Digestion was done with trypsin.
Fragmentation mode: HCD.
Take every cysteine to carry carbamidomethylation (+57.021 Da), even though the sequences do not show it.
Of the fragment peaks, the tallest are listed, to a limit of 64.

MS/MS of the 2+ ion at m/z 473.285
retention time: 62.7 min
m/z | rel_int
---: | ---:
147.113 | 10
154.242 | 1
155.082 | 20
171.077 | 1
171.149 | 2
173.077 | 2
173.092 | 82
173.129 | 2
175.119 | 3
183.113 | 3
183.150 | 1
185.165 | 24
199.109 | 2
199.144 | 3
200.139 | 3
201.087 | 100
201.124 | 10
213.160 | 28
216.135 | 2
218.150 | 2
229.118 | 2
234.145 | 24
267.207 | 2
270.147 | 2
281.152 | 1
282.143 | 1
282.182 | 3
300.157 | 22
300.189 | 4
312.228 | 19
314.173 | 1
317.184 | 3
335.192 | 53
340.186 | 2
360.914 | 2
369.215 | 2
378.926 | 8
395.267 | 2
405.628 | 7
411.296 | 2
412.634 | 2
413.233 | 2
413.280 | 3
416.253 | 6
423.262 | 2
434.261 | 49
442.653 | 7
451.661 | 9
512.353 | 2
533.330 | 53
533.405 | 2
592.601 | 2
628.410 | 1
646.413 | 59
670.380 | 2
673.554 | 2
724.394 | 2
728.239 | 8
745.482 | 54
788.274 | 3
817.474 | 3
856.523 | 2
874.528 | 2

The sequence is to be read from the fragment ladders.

The precursor ion (m/z 473.285, charge 2+) has a neutral mass of 944.555 Da.

y series | from C-terminus | start H2O + H+ (19.018):
y1 147.113: +128.095 = K
y2 234.145: +87.032 = S
y3 335.192: +101.047 = T
y4 434.261: +99.069 = V
y5 533.330: +99.069 = V
y6 646.413: +113.083 = L/I
y7 745.482: +99.069 = V
y8 874.528: +129.046 = E
Difference between MH+ and the last y ion: 71.03 = A

From the N-terminus, the b series, with one proton (1.007) as its origin:
b2 201.087: +200.080 = maybe A + E; order not shown
b3 300.157: +99.070 = V

The peptide assignment is AEVLVVTSK, for which the calculated mass is 944.554 Da. Note that the steps do not separate L from I.

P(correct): 99%
Matched peaks: 147.11 y1, 171.15 internal VV-CO, 173.09 a2, 173.13 internal VT-CO, 183.11 internal VT-H2O, 185.17 internal VL-CO, 199.14 internal VV, 201.09 b2, 201.12 internal VT, 213.16 internal VL, 216.14 y2-H2O, 229.12 internal EV, 234.15 y2, 282.14 b3-H2O, 282.18 internal VVT-H2O, 300.16 b3, 300.19 internal VVT, 312.23 internal VLV, 317.18 y3-H2O, 335.19 y3, 411.30 internal VLVV, 416.25 y4-H2O, 434.26 y4, 533.33 y5, 646.41 y6, 745.48 y7, 874.53 y8